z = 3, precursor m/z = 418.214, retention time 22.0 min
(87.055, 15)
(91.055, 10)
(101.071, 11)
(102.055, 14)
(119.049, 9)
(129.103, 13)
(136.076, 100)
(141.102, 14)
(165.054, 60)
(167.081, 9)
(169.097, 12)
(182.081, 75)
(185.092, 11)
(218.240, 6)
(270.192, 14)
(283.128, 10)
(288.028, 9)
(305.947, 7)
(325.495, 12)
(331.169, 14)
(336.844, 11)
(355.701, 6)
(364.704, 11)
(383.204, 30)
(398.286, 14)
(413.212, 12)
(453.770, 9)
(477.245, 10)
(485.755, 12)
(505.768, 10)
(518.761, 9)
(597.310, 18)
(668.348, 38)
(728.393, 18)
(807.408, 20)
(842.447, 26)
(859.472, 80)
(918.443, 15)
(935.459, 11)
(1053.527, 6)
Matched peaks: 87.06 [imm(N)], 101.07 [imm(Q)], 102.06 [imm(E)], 136.08 [imm(Y)], 182.08 [y1], 270.19 [b2], 283.13 [y2], 355.70 [b6-H2O²⁺], 364.70 [b6²⁺], 398.29 [b3], 413.21 [b7-NH3²⁺], 477.25 [b8-NH3²⁺], 485.76 [b8²⁺], 842.45 [b7]
Sequence: RLKNSENQTY, probability 99%
Modified residues: none
Calculated mass: 1251.6208 Da
Explained intensity: 42%
Backbone bonds with an ion: 6 of 9
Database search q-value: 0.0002
Neutral mass: 1251.620 Da
Residues the ladder does not order: R1-L2, N4-E6

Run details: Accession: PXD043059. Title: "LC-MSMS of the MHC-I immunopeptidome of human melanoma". Organism(s): Homo sapiens. Conditions of this sample: extract: MHC class I immunoprecipitated peptides. Digestion protocol: none (no protease). These spectra were measured on orbitrap.